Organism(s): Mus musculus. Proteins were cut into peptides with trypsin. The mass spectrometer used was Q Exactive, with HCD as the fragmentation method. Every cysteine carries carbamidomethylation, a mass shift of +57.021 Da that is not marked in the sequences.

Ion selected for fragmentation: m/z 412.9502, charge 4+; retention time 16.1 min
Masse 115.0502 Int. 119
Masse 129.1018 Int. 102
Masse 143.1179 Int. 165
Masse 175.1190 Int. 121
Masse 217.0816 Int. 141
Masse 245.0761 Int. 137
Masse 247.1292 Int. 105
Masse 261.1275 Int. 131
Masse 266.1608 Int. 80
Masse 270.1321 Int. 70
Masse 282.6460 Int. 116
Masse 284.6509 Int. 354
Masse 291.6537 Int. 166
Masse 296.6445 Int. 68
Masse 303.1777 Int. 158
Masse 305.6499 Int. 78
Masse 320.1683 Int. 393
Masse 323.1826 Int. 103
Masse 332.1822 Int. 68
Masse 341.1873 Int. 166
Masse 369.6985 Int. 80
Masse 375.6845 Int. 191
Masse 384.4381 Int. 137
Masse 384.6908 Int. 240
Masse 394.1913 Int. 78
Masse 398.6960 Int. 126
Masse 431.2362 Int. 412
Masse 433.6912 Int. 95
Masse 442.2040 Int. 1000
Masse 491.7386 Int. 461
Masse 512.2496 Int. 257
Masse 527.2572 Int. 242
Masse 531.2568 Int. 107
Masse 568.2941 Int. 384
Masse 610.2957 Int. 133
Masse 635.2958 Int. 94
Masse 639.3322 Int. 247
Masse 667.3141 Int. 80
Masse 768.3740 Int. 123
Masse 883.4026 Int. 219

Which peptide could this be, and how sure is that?
* HK[GG]SEAVDEAHQQR, probability 0.99

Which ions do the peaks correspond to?
y1 (175.1190); int(SE) (217.0816); int(DE) (245.0761); y4^2 (284.6509); y2 (303.1777); y5^2 (320.1683); y6-H2O^2 (375.6845); y6^2 (384.6908); y3 (431.2362); y7-NH3^2 (433.6912); y7^2 (442.2040); y8^2 (491.7386); y9^2 (527.2572); y4 (568.2941); y11^2 (635.2958); y5 (639.3322); b5 (667.3141); y6 (768.3740); y7 (883.4026)

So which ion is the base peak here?
m/z 442.2040: y7^2, the last 7 residues (DEAHQQR), charge 2+.

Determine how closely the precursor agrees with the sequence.
The deviation from the calculated m/z of 412.9501 is +0.2 ppm.

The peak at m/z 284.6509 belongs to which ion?
You are looking at y4^2 at m/z 284.6509, which corresponds to the last 4 residues (HQQR), charge 2+.

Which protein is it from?
H-2 class I histocompatibility antigen, D-37 alpha chain (H2-T23, P06339), residues 165 to 177.